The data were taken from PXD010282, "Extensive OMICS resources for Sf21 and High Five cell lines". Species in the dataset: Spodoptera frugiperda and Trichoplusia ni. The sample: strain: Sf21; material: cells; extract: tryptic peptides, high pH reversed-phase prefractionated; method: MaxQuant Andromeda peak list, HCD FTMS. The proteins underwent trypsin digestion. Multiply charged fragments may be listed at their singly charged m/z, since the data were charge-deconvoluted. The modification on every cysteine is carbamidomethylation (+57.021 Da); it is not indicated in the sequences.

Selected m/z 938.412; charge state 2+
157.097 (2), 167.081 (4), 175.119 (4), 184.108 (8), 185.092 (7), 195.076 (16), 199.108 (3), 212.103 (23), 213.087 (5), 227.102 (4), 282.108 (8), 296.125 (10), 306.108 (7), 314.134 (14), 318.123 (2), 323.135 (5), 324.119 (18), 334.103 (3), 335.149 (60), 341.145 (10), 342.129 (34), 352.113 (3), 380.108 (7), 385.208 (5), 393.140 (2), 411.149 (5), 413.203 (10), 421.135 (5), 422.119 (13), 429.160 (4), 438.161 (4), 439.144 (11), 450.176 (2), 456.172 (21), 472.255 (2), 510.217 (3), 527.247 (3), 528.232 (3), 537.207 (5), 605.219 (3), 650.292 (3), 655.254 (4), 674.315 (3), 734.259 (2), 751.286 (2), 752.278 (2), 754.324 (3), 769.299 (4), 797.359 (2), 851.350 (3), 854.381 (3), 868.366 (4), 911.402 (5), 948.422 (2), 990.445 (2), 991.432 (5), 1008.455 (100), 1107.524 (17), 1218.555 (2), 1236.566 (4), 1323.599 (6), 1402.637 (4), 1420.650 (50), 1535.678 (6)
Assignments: 157.097 int(PS-CO), 167.081 int(PS-H2O), 175.119 y1, 184.108 a2, 185.092 int(PS), 195.076 b2-NH3, 199.108 int(PE-CO), 212.103 b2, 213.087 int(DP), 227.102 int(PE), 296.125 int(PSE-H2O), 314.134 int(PSE), 318.123 y2-NH3, 323.135 b3-H2O, 324.119 b3-NH3, 335.149 y2, 341.145 b3, 342.129 int(PED), 413.203 int(PSEV), 429.160 int(EDPS), 438.161 b4-H2O, 439.144 b4-NH3, 450.176 y3, 456.172 b4, 472.255 int(PGGFL), 537.207 y4, 650.292 y5, 655.254 int(PEDPSE), 751.286 b7-H2O, 752.278 b7-NH3, 769.299 b7, 797.359 y6, 854.381 y7, 868.366 b8, 911.402 y8, 990.445 y9-H2O, 991.432 y9-NH3, 1008.455 y9, 1107.524 y10, 1218.555 y11-H2O, 1236.566 y11, 1323.599 y12, 1402.637 y13-H2O, 1420.650 y13, 1535.678 y14
Possible peptides:
#1 NPEDPSEVPGGFLSDCR (near certain)
PTMs: only the fixed ones
Chemical formula: C78H118N22O30S
Intensity explained: 86%
Bonds covered: 15 of 16
Neutral mass: 1874.809 Da
Order not shown by the fragments: N1-P2